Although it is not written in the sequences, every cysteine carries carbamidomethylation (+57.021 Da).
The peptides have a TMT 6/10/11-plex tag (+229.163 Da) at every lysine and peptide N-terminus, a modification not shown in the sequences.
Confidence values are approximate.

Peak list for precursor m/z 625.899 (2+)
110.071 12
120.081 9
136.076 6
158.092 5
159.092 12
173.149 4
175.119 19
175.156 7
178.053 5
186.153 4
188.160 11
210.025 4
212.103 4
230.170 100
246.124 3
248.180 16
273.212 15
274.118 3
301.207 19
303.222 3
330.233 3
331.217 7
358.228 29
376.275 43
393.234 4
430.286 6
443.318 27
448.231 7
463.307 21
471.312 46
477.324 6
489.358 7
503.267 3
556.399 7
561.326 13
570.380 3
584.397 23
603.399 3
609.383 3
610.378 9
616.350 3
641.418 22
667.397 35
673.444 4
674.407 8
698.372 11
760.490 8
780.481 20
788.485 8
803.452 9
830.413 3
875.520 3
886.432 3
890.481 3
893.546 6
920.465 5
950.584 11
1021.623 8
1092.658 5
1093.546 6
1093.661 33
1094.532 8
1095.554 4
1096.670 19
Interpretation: AGLIGFSK
Assignment confidence: 99%
Mods: only the fixed ones
Elemental formula: C53[13C]8H101N11[15N]2O14
Calculated mass: 1249.7800 Da
Bond coverage: 7 of 7
Peak labels:
376.275 y1
463.307 y2
610.378 y3
667.397 y4
780.481 y5
950.584 y7
301.207 b1
358.228 b2
471.312 b3
584.397 b4
641.418 b5
788.485 b6
875.520 b7
273.212 a1
330.233 a2
443.318 a3
556.399 a4
760.490 a6
120.081 imm. F
230.170 tag ion
Probably mixed in: TVMLESWR (2+, m/z 625.84): y1 175.119, b2 430.286, y3 448.231, b3 561.326, b4 674.407, b5 803.452, b6 890.481, y7 920.465

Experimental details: Cleaved with trypsin.